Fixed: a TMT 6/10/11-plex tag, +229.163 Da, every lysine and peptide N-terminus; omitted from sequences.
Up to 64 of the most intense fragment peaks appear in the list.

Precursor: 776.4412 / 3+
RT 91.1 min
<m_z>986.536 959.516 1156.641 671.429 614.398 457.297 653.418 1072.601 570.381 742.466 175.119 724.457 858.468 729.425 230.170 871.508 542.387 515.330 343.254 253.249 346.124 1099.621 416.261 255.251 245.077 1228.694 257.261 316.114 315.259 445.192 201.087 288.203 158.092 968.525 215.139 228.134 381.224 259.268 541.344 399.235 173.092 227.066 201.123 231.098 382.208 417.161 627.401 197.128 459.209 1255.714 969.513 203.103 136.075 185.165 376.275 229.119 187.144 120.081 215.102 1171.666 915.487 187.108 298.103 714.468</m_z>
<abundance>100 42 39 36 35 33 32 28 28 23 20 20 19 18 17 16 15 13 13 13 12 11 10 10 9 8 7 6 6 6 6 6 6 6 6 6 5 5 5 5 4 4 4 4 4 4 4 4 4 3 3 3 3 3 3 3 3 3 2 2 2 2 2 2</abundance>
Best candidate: INITAEDLGVITEDVVQLR (prob. 0.99)
Calculated monoisotopic mass: 2326.2947 Da; Mass error: +3.0 ppm; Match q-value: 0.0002; Observed mass: 2326.302 Da
Peak assignments: 175.119 is y1; 288.203 is y2; 416.261 is y3; 515.330 is y4; 614.398 is y5; 729.425 is y6; 858.468 is y7; 959.516 is y8; 1072.601 is y9; 1171.666 is y10; 1228.694 is y11; 343.254 is b1; 457.297 is b2; 570.381 is b3; 671.429 is b4; 742.466 is b5; 871.508 is b6; 986.536 is b7; 1099.621 is b8; 1156.641 is b9; 1255.714 is b10; 158.092 is y1-NH3; 399.235 is y3-NH3; 653.418 is b4-H2O; 724.457 is b5-H2O; 968.525 is b7-H2O; 969.513 is b7-NH3; 315.259 is a1; 542.387 is a3; 714.468 is a5; 173.092 is int(TA); 187.108 is int(DV-CO); 187.144 is int(IT-CO); 197.128 is int(IT-H2O); 201.087 is int(AE); 201.123 is int(DL-CO); 203.103 is int(TE-CO); 215.102 is int(DV); 215.139 is int(IT); 227.066 is int(ED-H2O); 228.134 is int(NI); 229.119 is int(DL); 231.098 is int(TE); 245.077 is int(ED); 298.103 is int(AED-H2O); 316.114 is int(AED); 346.124 is int(TED); 417.161 is int(TAED); 445.192 is int(TEDV); 459.209 is int(ITED); 230.170 is tag ion

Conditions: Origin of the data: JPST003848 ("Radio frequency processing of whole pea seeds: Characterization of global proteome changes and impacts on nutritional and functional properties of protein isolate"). Organism: Lathyrus oleraceus subsp. oleraceus. Recorded for this sample: material: seed protein isolate. The proteins had been digested by trypsin. Analysis was carried out on Q Exactive.